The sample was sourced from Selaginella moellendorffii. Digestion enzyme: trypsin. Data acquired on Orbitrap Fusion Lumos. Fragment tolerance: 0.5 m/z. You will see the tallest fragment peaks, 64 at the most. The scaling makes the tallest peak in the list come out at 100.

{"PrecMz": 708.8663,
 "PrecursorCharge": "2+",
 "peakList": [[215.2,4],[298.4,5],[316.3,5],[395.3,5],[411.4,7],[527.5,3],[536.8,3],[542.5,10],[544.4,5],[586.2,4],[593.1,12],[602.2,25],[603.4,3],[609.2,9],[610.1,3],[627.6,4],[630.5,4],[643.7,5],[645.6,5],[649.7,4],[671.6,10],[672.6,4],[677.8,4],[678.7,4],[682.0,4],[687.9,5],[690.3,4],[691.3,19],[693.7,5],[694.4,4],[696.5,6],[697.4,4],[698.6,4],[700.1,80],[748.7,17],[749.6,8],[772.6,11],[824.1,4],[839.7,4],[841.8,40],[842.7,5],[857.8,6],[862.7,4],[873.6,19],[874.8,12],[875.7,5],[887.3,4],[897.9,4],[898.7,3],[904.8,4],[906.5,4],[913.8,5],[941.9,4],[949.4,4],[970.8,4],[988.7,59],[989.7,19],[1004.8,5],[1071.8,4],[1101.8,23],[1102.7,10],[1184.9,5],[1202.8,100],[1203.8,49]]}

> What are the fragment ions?
1202.8 -> y10+, 700.1 -> p-H2O++, 988.7 -> y8+, 1203.8 -> y10+ iso1, 602.2 -> y10++, 1101.8 -> y9+, 989.7 -> y8+ iso1, 873.6 -> y7+, 874.8 -> y7+ iso1, 593.1 -> y10-H2O++, 772.6 -> y6+, 671.6 -> y5+, 1102.7 -> y9+ iso1, 542.5 -> y4+, 645.6 -> b6+, 1184.9 -> y10-H2O+, 316.3 -> b3+, 875.7 -> b8+, 544.4 -> b5+, 298.4 -> b3-H2O+, 395.3 -> y3+, 1004.8 -> b9-H2O+, 672.6 -> y5+ iso1, 215.2 -> b2+

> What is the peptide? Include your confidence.
1. TITIDTTEFTFK (confidence 99%)